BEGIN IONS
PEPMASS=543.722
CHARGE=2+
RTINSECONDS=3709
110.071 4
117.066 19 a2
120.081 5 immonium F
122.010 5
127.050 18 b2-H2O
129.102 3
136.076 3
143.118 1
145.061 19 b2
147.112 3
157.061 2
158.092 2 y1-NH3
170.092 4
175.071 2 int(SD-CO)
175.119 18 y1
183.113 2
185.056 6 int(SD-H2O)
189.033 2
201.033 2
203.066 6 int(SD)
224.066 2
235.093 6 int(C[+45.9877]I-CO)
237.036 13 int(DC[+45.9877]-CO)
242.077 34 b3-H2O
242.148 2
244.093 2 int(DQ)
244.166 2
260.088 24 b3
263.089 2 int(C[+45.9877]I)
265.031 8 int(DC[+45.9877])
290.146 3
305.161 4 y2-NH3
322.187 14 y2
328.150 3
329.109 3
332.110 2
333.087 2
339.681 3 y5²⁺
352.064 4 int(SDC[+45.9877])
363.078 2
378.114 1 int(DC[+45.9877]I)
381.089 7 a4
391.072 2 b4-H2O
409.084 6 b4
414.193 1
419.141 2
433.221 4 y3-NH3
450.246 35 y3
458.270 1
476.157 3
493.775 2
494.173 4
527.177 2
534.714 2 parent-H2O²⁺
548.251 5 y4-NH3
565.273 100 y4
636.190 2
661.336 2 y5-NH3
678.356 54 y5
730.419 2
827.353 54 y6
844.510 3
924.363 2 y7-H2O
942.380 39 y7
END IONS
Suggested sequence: GSDC[+45.9877]IDQFR 0.99
Calculated monoisotopic mass: 1085.4270 Da
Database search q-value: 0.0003
Neutral mass: 1085.429 Da
Order not shown by the fragments: G1-S2

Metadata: Species: Rattus norvegicus. The proteins had been digested by trypsin. Acquired on Orbitrap Exploris 480 with HCD.